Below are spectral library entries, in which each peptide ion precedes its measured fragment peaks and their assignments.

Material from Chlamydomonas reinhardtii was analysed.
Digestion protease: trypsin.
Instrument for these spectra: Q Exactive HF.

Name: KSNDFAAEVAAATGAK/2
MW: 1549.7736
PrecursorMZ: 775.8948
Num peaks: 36
129.102 37 y1-18
136.076 18
147.113 16 y1
175.119 30
226.118 24
227.102 14
244.166 19
268.167 17
275.171 33 y3
294.182 20
297.121 13
376.219 36 y4
445.207 64 b4
447.259 30 y5
517.252 126 b10^2
518.296 29 y6
520.277 38
589.337 66 y7
624.779 44
688.403 63 y8
689.810 91
698.822 55
707.673 66
711.822 138
888.479 129 y10
935.442 91
959.512 261 y11
1020.547 145
1070.542 118
1106.566 203 y12
1422.680 402 y15
1440.631 310
1446.729 999
1484.669 185
1487.741 205
1550.761 637
Conf.: 99%

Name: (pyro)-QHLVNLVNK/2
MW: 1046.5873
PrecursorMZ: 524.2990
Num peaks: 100
104.053 70
105.066 12
120.081 90
129.102 195 y1-18
130.086 85 y1-17
133.043 13
136.076 136
147.113 142 y1
159.091 29
173.128 27
175.119 112
183.113 48
186.087 61
186.123 20
187.143 13
189.068 28
201.123 43
201.136 25
204.134 17
210.025 17
211.145 14
213.160 19 internal-LV
215.138 46
216.098 169
219.135 29
219.150 32
221.103 193 a2
223.156 19
226.118 113
227.100 16
228.134 88
244.130 86 y2-17
247.111 23
248.160 126
249.098 708 b2
257.124 17
261.155 267 y2
268.165 21
278.113 68
286.149 26
297.155 30
304.160 61
310.175 305
315.129 53
327.203 141 internal-LVN
334.186 69 a3
345.212 30
356.191 68
360.223 114 y3
362.181 551 b3
379.160 47
381.209 43
393.249 33
399.728 36
400.224 60
412.660 43
416.292 39
417.175 38
420.226 54
421.207 31
427.229 28
433.253 103 a4
440.286 69 internal-LVNL
442.285 52
448.216 203
455.602 42
461.249 296 b4
464.752 46
473.301 83 y4
495.254 117
508.234 88
515.790 64 parent-17^2
519.386 23
530.270 103
547.301 97 a5
561.299 190
569.305 73
575.291 999 b5
587.346 338 y5
601.297 83
619.352 87
628.383 112
660.371 107
672.365 112
675.336 131
683.393 101
686.420 677 y6
688.375 885 b6
703.395 206
724.357 510
755.412 249
765.450 115
799.493 321 y7
804.363 444
822.404 118
846.462 384
875.443 174
883.566 257
1012.610 580
1254.742 463
Conf.: 99%